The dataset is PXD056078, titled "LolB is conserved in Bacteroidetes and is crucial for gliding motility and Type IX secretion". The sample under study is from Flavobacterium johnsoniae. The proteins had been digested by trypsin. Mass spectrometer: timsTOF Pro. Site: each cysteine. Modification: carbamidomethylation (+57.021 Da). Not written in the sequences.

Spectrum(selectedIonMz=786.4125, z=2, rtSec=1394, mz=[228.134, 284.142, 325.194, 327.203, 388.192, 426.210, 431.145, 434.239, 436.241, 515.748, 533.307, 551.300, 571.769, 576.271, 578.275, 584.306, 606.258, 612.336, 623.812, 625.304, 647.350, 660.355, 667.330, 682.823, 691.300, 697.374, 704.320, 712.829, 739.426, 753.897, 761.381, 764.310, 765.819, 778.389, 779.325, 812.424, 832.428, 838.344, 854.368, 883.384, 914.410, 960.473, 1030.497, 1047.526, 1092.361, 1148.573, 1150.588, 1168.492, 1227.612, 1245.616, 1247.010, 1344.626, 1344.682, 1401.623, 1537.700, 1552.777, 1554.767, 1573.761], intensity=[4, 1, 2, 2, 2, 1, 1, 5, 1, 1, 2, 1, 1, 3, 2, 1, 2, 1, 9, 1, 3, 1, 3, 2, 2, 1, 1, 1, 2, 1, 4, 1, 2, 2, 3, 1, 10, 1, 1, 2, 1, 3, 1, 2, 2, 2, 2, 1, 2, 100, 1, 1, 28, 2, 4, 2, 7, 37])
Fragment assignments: 434.24 -> y4; 533.31 -> y5; 647.35 -> y6; 761.38 -> y7; 832.43 -> y8; 960.47 -> y9; 1047.53 -> y10; 1148.57 -> y11; 1245.62 -> y12; 1344.68 -> y13; 228.13 -> b2; 327.20 -> b3; 612.34 -> b6; 1030.50 -> y10-17; 515.75 -> y10-17(2+); 1227.61 -> y12-18
Assignment: LNVPTSQANNVTTGR
Est. probability: 99%
Elemental formula: C64H110N22O24
Calculated mass: 1570.8063 Da
Cleavages seen: 10 of 14
Measured neutral mass: 1570.810 Da
Order not fixed by the main ion series: L1-N2, T12-R15